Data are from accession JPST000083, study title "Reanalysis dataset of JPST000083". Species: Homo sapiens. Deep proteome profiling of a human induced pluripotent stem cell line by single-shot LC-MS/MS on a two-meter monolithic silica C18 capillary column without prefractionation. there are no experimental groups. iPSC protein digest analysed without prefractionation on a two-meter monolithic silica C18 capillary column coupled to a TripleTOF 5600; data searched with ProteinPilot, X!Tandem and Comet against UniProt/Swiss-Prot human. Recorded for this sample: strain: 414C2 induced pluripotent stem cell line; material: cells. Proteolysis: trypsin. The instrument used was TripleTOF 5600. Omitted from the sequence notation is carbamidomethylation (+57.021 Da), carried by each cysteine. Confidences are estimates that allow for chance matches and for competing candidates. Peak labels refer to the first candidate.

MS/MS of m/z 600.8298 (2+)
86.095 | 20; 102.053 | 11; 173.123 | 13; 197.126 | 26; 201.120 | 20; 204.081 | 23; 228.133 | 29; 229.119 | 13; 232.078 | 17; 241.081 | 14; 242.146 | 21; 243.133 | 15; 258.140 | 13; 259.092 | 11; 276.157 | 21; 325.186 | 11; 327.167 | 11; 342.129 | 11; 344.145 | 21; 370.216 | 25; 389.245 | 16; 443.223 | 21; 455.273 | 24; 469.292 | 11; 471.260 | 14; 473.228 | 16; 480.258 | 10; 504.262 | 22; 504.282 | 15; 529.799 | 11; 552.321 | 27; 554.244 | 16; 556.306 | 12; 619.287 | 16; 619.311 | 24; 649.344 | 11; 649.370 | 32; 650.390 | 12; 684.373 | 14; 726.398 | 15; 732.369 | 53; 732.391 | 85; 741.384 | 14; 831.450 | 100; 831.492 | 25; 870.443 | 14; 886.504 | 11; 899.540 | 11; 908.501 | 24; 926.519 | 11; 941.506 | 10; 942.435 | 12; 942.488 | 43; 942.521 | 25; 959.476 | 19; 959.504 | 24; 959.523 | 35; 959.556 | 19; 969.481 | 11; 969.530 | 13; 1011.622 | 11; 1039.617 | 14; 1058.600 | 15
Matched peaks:
y7: 831.450
y6: 732.369
y8-NH3: 942.488
y8: 959.504
y4: 504.262
b3: 242.146
int. LDD: 344.145
y2: 276.157
Imm-L/I: 86.095
y3: 389.245
y5: 619.287
y2-H2O: 258.140
y10-H2O++: 556.306
y9++: 529.799
y8-H2O: 941.506
y8++: 480.258
Shortlist:
#1 AAVQVLDDIEK | 99%
Calculated mass: 1199.6398 Da
Mass error: +4.4 ppm
Cleavages seen: 8 of 10
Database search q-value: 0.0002
Residues the ladder does not order: E10-K11